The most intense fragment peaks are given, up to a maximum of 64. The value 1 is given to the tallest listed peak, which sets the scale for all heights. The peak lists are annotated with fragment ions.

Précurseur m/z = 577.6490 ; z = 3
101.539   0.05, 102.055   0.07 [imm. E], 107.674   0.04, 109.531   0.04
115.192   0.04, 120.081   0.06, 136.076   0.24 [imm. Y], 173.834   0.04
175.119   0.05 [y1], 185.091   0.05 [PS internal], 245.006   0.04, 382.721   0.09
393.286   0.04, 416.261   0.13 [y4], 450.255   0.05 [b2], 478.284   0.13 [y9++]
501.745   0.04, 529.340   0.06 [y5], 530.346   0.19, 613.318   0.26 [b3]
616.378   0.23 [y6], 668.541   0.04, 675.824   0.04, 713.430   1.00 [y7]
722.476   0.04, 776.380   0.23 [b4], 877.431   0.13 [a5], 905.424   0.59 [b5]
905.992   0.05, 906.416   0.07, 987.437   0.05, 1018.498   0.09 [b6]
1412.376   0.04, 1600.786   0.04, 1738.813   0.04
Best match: [+229.1629]-GYYYEIPSIGAIR
Certainty: 0.99
Modifications: a TMT 6/10/11-plex tag on the N-terminus; Formula: C79[13C]4H124N17[15N]O22; Precursor error: +0.6 ppm; Species: Mus musculus; Observed mass: 1729.925 Da; Residues the ladder does not order: G1-Y2, G10-I12

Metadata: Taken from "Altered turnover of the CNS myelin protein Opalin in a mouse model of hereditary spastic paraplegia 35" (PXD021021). The sample was sourced from Mus musculus. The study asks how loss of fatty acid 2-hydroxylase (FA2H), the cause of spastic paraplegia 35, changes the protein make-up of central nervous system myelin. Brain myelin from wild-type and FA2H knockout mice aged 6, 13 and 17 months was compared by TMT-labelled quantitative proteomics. Experimental condition: material: brain myelin; mixed conditions: wild type and FA2H knockout at 6, 13 and 17 months. Enzyme used for proteolysis: trypsin. Instrument | LTQ Orbitrap Velos. Fragment peaks have been charge-reduced to 1+ wherever their charge could be determined.